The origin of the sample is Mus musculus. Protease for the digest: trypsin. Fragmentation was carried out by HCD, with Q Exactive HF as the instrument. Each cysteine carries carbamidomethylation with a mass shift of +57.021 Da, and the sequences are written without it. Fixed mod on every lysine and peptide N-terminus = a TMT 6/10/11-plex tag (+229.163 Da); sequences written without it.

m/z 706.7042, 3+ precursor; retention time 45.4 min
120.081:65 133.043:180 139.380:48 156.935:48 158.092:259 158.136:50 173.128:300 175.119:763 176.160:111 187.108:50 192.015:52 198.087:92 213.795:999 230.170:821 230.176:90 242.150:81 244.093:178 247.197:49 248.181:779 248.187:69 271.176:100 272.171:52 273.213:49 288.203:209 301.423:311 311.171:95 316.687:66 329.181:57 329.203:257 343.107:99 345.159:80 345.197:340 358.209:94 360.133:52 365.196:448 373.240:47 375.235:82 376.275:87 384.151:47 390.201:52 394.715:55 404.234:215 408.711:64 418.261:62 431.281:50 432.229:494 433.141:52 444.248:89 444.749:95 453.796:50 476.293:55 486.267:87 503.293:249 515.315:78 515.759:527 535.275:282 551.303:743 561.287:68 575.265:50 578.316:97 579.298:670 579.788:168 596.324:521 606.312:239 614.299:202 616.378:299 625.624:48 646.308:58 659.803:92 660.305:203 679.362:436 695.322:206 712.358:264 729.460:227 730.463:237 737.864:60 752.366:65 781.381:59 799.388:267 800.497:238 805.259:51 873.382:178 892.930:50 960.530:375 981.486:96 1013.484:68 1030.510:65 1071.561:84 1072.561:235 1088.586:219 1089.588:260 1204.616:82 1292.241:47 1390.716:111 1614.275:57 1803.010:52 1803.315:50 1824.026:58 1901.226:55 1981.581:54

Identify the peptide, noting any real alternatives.
GNRGDSVDQCALIQSIR - 0.99

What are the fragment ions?
175.119 [y1], 288.203 [y2], 375.235 [y3], 503.293 [y4], 616.378 [y5], 729.460 [y6], 800.497 [y7], 960.530 [y8], 1088.586 [y9], 781.381 [y14++], 365.196 [b5++], 408.711 [b6++], 1030.510 [b8], 515.759 [b8++], 579.788 [b9++], 659.803 [b10++], 695.322 [b11++], 158.092 [y1-NH3], 271.176 [y2-NH3], 358.209 [y3-NH3], 486.267 [y4-NH3], 1071.561 [y9-NH3], 712.358 [b5-NH3], 799.388 [b6-NH3], 1013.484 [b8-NH3], 373.240 [a2], 311.171 [internal IQS-H2O], 329.181 [internal IQS], 345.159 [internal CAL], 360.133 [internal QCA], 133.043 [imm. C(cam)], 230.170 [whole tag], 1089.588 [y9 13C]

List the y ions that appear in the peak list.
y1, y2, y3, y4, y5, y6, y7, y8, y9 and y14.